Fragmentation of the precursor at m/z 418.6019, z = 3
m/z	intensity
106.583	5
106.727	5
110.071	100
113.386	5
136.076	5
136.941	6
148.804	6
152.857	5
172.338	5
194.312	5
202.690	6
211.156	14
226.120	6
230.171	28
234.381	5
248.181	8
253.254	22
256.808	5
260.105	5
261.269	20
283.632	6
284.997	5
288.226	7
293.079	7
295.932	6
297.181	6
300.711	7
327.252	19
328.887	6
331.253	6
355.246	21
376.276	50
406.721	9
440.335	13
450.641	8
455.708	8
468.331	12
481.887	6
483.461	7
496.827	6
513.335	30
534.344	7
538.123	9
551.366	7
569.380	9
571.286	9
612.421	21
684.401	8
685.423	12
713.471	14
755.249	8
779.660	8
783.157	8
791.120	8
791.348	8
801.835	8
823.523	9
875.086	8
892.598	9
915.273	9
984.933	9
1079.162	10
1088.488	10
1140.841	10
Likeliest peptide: RVVLTATHK(tmt)
Est. probability: 0.99
Other contenders: none
Elemental formula: C53[13C]4H101N16[15N]O14 | Mass error: +1.6 ppm | Bond coverage: 5 of 8 | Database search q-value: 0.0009
Peaks accounted for: 376.276 = y1+; 513.335 = y2+; 685.423 = y4+; 355.246 = b3+; 468.331 = b4+; 569.380 = b5+; 551.366 = b5-H2O+; 327.252 = a3+; 440.335 = a4+; 110.071 = imm(H); 230.171 = intact tag

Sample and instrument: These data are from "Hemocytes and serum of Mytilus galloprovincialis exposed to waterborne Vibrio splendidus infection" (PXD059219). Sample organism: Mytilus galloprovincialis. Protease used: trypsin. The measurements were made on LTQ Orbitrap Elite.